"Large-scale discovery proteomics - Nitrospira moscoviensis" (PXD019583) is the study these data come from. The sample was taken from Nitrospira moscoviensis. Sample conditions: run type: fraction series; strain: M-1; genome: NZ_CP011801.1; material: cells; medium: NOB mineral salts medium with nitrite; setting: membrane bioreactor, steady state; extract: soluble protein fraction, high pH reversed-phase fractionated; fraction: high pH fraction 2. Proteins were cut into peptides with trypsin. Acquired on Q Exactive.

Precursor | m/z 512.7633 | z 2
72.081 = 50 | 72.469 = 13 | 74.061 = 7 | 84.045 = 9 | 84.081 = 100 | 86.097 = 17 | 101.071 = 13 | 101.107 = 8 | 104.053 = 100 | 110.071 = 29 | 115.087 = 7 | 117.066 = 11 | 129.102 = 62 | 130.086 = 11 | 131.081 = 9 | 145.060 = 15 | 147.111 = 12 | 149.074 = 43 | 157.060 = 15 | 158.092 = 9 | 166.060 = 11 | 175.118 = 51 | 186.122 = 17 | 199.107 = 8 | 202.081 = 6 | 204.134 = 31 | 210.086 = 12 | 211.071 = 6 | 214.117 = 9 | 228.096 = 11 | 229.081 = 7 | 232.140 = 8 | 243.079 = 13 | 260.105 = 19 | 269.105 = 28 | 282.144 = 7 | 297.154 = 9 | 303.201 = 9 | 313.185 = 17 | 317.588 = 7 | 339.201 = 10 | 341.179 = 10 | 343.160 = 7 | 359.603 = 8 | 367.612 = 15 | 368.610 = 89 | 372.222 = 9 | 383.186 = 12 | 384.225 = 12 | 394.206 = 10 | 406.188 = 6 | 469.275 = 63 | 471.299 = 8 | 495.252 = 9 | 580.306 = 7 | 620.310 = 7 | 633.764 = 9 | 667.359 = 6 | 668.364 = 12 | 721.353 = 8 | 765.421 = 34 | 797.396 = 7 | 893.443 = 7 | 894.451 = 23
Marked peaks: 84.08 = immonium K-NH3; 104.05 = immonium M; 469.28 = y4; 129.10 = y1-H2O; 765.42 = y7; 260.11 = b2; 243.08 = b2-NH3; 101.07 = immonium Q; 147.11 = y1; 668.36 = y6; 130.09 = y1-NH3; 394.21 = internal-PAQP; 372.22 = y3; 297.15 = internal-QPA; 84.05 = immonium Q-NH3; 101.11 = immonium K; 580.31 = y5-NH3
Best candidate: MQPAQPPQK
Confidence: high, 98%
Calculated mass: 1023.5172 Da
Error: -5.0 ppm
Matched intensity: 40%
Bonds covered: 5 of 8
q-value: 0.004
Protein: Putative Response Regulator (NITMOv2_3668, A0A0K2GGH4)
Location: 1-9
Organism: Nitrospira moscoviensis
Precursor neutral mass: 1023.512 Da